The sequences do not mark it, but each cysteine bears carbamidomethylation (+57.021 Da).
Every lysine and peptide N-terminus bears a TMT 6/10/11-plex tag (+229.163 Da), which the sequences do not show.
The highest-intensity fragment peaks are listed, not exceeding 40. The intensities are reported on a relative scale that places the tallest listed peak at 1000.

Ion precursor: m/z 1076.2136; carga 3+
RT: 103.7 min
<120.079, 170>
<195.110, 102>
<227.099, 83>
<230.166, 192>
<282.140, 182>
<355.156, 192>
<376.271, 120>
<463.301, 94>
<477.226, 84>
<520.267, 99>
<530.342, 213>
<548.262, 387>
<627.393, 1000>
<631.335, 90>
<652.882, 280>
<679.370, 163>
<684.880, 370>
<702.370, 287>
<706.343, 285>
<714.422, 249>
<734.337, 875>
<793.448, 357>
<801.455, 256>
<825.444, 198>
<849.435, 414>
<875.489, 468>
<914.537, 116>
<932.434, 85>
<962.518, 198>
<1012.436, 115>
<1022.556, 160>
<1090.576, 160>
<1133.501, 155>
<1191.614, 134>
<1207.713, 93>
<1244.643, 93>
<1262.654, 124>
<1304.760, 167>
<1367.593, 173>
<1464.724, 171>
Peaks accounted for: 627.39 (y4), 734.34 (b4), 548.26 (b3), 684.88 (y11^2), 793.45 (y14-64^2), 706.34 (a4), 652.88 (y11-64^2), 801.46 (y6), 714.42 (y5), 530.34 (y3), 825.44 (y14^2), 230.17 (tag ion), 282.14 (PPS internal), 1367.59 (b10), 120.08 (immonium F), 1304.76 (y11-64), 1133.50 (b8), 376.27 (y1), 914.54 (y7), 195.11 (PP internal), 520.27 (a3), 1207.71 (y10-64), 932.43 (b6), 477.23 (b2)
Best match: SCAWPTSNFSPLPPSPPIM[+15.9949]ISSPPGK
Est. probability: 90%
PTMs: oxidation on M19; Formula: C141[13C]8H230N32[15N]2O41S2; Theoretical neutral mass: 3225.6608 Da; Explained intensity: 68%; Source protein: Protein enabled homolog (Enah, Q03173)

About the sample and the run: Material from Mus musculus was analysed. The sample: run type: fraction series; material: striatum; mixed conditions: vehicle + L-dopa and sitagliptin + L-dopa; fraction: fraction 01. Proteins were proteolysed with trypsin. MS/MS on Orbitrap Exploris 240, fragmentation by HCD.